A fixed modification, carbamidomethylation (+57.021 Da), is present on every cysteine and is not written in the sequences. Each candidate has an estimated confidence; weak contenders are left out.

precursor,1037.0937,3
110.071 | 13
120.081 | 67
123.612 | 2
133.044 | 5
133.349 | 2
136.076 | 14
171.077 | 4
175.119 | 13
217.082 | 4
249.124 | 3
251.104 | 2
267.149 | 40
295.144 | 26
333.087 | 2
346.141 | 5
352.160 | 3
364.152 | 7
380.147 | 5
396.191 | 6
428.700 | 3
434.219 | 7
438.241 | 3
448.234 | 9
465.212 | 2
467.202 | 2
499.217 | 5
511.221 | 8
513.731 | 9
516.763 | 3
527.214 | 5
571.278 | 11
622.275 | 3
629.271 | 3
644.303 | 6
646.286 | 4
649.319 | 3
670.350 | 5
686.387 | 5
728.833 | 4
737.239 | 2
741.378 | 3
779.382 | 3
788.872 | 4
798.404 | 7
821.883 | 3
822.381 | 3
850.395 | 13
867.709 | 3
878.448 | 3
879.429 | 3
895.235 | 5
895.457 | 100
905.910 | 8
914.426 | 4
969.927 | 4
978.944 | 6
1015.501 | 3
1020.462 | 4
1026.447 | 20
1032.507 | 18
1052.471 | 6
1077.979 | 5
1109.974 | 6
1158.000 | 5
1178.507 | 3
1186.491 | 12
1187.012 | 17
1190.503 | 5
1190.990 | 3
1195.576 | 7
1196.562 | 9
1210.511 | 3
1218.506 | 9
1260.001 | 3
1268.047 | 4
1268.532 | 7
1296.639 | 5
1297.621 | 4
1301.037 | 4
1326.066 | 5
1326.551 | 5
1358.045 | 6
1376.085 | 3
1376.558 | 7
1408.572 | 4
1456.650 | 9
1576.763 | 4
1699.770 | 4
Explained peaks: 175.119 -> y(1), 434.219 -> y(3), 571.278 -> y(4), 670.350 -> y(5), 741.378 -> y(6), 798.404 -> y(7), 895.457 -> y(8), 448.234 -> y(8)^2+, 1032.507 -> y(9), 516.763 -> y(9)^2+, 1195.576 -> y(10), 1296.639 -> y(11), 1456.650 -> y(12), 728.833 -> y(12)^2+, 821.883 -> y(14)^2+, 1699.770 -> y(15), 850.395 -> y(15)^2+, 914.426 -> y(16)^2+, 978.944 -> y(17)^2+, 1052.471 -> y(18)^2+, 1109.974 -> y(19)^2+, 1218.506 -> y(21)^2+, 295.144 -> b(2), 396.191 -> b(3), 511.221 -> b(4), 1015.501 -> y(9)-NH3, 905.910 -> y(16)-NH3^2+, 969.927 -> y(17)-H2O^2+, 1020.462 -> y(18)-CH4SO^2+, 1077.979 -> y(19)-CH4SO^2+, 267.149 -> a(2), 217.082 -> int. TD, 249.124 -> int. FT, 333.087 -> int. GCD, 346.141 -> int. FTD-H2O, 364.152 -> int. FTD, 380.147 -> int. TDY, 527.214 -> int. FTDY, 622.275 -> int. PGAVHC, 110.071 -> imm. H, 120.081 -> imm. F, 133.044 -> imm. C(cam), 136.076 -> imm. Y, 822.381 -> y(14)^2+ M+1
Possible sequences: {"FFTDYGCDM[+15.9949]EQGSVCTYHPGAVHCVR": "99%"}
Modified residues: oxidation on M9
Theoretical neutral mass: 3108.2623 Da
Precursor error: -1.0 ppm
Bonds covered: 21 of 25
Taxon: Homo sapiens

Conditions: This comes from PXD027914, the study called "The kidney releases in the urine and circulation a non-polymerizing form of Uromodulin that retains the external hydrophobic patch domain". The sample was obtained from Homo sapiens. The proteins had been digested by trypsin. The spectra were recorded with HCD fragmentation.